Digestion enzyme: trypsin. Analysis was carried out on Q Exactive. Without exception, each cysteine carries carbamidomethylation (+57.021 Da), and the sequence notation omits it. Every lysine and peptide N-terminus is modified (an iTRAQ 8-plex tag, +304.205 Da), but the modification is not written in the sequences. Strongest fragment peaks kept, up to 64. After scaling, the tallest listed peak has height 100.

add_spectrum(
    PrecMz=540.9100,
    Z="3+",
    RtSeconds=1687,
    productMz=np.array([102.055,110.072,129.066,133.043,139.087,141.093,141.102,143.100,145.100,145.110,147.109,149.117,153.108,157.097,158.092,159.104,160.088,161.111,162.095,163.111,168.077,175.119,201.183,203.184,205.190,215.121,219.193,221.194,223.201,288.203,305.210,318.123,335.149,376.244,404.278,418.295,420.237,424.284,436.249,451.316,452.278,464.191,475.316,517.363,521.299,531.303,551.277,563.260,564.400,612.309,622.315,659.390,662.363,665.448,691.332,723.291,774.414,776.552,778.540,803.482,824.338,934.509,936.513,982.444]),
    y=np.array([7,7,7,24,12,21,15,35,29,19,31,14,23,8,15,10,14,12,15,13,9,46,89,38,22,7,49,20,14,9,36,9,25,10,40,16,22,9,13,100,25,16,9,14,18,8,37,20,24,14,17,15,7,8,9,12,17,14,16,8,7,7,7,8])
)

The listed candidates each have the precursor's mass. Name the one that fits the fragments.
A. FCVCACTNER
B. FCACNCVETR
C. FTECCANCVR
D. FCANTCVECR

D fits best. Matched b and y ions: 3 for A, 3 for B, 2 for C and 9 for D.

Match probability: 99%
Explained peaks: immonium E at 102.055 | immonium C(cam) at 133.043 | y1-NH3 at 158.092 | y2(2+) at 168.077 | y1 at 175.119 | whole tag at 305.210 | y2-NH3 at 318.123 | y2 at 335.149 | a1 at 424.284 | b1 at 452.278 | y3 at 464.191 | y4 at 563.260 | b2 at 612.309 | y5 at 723.291 | y6 at 824.338